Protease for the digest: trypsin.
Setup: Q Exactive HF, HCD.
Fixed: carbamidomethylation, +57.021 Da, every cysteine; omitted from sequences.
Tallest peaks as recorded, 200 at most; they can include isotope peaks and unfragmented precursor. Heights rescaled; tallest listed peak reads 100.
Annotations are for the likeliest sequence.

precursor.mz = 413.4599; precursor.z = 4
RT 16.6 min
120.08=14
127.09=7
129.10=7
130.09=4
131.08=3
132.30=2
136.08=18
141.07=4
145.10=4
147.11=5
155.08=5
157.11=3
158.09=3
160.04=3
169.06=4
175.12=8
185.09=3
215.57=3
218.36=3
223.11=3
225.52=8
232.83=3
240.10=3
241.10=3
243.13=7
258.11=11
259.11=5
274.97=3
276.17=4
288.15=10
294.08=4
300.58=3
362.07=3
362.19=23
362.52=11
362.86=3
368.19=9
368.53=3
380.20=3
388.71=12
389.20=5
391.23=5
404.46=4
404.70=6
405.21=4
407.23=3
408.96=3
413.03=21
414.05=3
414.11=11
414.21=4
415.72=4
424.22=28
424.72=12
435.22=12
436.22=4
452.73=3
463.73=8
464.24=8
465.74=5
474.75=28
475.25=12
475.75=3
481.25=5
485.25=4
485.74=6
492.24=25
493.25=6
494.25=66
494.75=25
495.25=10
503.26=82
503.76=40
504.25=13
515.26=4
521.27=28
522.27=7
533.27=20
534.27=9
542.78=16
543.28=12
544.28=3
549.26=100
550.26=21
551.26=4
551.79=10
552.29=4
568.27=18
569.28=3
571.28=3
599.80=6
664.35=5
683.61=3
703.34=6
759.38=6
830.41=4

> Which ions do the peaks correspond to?
175.12 [y1 +R] | 533.27 [y5] | 388.71 [y7^2 +SR] | 424.22 [y8^2 +A] | 474.75 [y9^2 +T] | 503.26 [y10^2 +G] | 551.79 [y11^2 +P] | 368.19 [y11^3] | 288.15 [b2 +RM] | 435.22 [b3 +F] | 492.24 [b4 +G] | 549.26 [b5 +G] | 703.34 [b7 +PG] | 157.11 [y1-H2O] | 158.09 [y1-NH3] | 515.26 [y5-H2O] | 759.38 [y7-NH3] | 830.41 [y8-NH3] | 465.74 [y9-H2O^2] | 494.25 [y10-H2O^2] | 542.78 [y11-H2O^2] | 599.80 [b12-NH3^2] | 407.23 [a3] | 521.27 [a5] | 408.96 [parent-H2O^4] | 127.09 [int. GP-CO] | 155.08 [int. GP] | 185.09 [int. PS] | 120.08 [Imm-F] | 368.53 [y11^3 isotope] | 389.20 [y7^2 isotope] | 424.72 [y8^2 isotope] | 436.22 [b3 isotope] | 475.25 [y9^2 isotope] | 475.75 [y9^2 2nd isotope] | 494.75 [y10-H2O^2 isotope] | 495.25 [y10-H2O^2 2nd isotope] | 503.76 [y10^2 isotope] | 522.27 [a5 isotope] | 534.27 [y5 isotope] | 543.28 [y11-H2O^2 isotope] | 550.26 [b5 isotope] | 551.26 [b5 2nd isotope] | 552.29 [y11^2 isotope]

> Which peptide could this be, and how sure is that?
RMFGGPGTASRPSSSR (very high, 99%)

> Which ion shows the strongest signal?
Peak at m/z 549.26, assigned b5: the first 5 residues (RMFGG), charge 1+.

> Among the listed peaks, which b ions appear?
b2, b3, b4, b5 and b7.

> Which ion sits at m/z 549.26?
Identity of m/z 549.26: b5 - the first 5 residues (RMFGG), charge 1+.

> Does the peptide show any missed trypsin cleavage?
The enzyme failed to cut after R1, giving a count of 1.